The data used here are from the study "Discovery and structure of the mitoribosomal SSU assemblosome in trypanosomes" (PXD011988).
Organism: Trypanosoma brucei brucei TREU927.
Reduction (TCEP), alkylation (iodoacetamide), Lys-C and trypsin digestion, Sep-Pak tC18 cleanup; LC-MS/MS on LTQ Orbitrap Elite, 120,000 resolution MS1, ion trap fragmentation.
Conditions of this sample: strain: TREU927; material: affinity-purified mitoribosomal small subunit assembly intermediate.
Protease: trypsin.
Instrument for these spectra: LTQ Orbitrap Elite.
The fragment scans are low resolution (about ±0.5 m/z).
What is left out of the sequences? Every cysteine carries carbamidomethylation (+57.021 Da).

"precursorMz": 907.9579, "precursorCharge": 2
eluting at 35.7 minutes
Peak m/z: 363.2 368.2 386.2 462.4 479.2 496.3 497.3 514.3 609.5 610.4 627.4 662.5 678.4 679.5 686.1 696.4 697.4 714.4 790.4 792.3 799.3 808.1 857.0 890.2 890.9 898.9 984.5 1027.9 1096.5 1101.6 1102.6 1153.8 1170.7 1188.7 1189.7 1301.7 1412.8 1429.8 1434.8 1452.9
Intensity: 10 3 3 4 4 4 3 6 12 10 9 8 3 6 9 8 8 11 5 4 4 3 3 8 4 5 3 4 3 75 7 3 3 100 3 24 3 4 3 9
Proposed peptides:
#1 SLNAQLSPDVQEAVSEK	99%
Molecular formula: C76H127N21O30; Calculated monoisotopic mass: 1813.9058 Da; Precursor mass error: -2.5 ppm; Cleavages seen: 9 of 16; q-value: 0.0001; From protein: Mitochondrial RNA binding complex 1 subunit (Tb03.30P12.500, Q57ZC9)
Interpreted peaks:
363.2,y(3)+
368.2,b(4)-H2O+
386.2,b(4)+
462.4,y(4)+
496.3,b(5)-H2O+
514.3,b(5)+
609.5,b(6)-H2O+
627.4,b(6)+
662.5,y(6)+
696.4,b(7)-H2O+
714.4,b(7)+
790.4,y(7)+
808.1,y(15)++
1101.6,y(10)+
1102.6,y(10)+ M+1
1153.8,b(11)+
1170.7,y(11)-H2O+
1188.7,y(11)+
1189.7,y(11)+ M+1
1301.7,y(12)+
1412.8,y(13)-NH3+
1429.8,y(13)+
1434.8,b(14)-H2O+
1452.9,b(14)+